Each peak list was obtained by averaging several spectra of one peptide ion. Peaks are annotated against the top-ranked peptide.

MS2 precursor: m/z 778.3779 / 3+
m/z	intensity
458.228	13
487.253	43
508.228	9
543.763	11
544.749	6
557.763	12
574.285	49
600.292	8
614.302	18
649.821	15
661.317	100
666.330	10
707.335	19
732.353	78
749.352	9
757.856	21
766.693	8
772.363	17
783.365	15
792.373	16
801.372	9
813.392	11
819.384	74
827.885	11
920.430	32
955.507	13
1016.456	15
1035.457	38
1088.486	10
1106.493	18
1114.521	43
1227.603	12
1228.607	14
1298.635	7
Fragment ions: 487.253: y4 | 508.228: b9 2+ | 544.749: y11-H2O 2+ | 557.763: b10 2+ | 574.285: y5 | 614.302: b11 2+ | 649.821: b12 2+ | 661.317: y6 | 666.330: b6 | 707.335: b13 2+ | 732.353: y7 | 749.352: b14-NH3 2+ | 757.856: b14 2+ | 772.363: precursor-H2O 3+ | 792.373: b15-H2O 2+ | 801.372: b15 2+ | 813.392: b7 | 819.384: y8 | 827.885: b16-H2O 2+ | 920.430: y9 | 1035.457: y10 | 1088.486: y11-H2O | 1106.493: y11 | 1114.521: b10 | 1227.603: b11 | 1228.607: b11 isotope | 1298.635: b12
Assignment: VLNMAHFSDVLADTSASSPSQR (prob. 0.99)
Modified residues: none
Formula: C98H157N29O35S
Monoisotopic mass: 2332.1118 Da
Backbone bonds with an ion: 12 of 21
Residues whose order the peaks leave open: V1-H6, S8-D9, P19-R22

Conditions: Sample source (organism): Zea mays. MS2 fragmentation method: CID.